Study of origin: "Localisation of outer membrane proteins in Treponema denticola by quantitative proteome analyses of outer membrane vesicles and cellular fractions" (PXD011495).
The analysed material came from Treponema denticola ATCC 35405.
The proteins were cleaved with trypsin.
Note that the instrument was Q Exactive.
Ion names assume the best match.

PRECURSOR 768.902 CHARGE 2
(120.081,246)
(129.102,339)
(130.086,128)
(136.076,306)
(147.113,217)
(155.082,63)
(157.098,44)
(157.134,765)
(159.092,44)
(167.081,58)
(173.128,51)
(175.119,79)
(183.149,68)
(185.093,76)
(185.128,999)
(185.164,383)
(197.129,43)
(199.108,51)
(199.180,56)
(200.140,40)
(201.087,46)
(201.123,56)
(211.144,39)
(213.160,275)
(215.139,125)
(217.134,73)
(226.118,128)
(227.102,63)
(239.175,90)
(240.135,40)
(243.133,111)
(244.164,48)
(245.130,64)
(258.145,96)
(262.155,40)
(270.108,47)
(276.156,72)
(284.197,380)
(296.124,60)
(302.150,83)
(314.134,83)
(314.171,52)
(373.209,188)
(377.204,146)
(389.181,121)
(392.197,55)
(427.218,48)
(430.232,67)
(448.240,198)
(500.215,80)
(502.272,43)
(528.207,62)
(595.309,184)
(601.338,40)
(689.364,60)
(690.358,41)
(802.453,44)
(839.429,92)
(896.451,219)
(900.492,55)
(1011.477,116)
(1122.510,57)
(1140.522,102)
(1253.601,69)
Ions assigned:
m/z 185.128: b2
m/z 157.134: a2
m/z 185.164: int(IV-CO)
m/z 284.197: b3
m/z 129.102: y1-H2O
m/z 213.160: int(IV)
m/z 120.081: imm(F)
m/z 896.451: y8
m/z 147.113: y1
m/z 448.240: y4
m/z 595.309: y5
m/z 377.204: y3
m/z 130.086: y1-NH3
m/z 215.139: int(LE-CO)
m/z 1011.477: y9
m/z 243.133: int(LE)
m/z 1140.522: y10
m/z 258.145: y2-H2O
m/z 839.429: y7
m/z 302.150: int(GPF)
m/z 217.134: int(PF-CO)
m/z 276.156: y2
m/z 1253.601: y11
m/z 430.232: y4-H2O
m/z 245.130: int(PF)
m/z 155.082: int(GP)
m/z 1122.510: y10-H2O
m/z 392.197: int(PFF)
m/z 270.108: int(DGP)
Rank 1: AIVLEDGPFFATEK
How sure: 0.99
Runners-up: -
Calculated mass: 1535.7872 Da; Bonds covered: 11 of 13; From protein: Hydrolase, alpha/beta fold family (TDE_0343, Q73QV0); Stretches of unproven order: A1-I2, P8-F9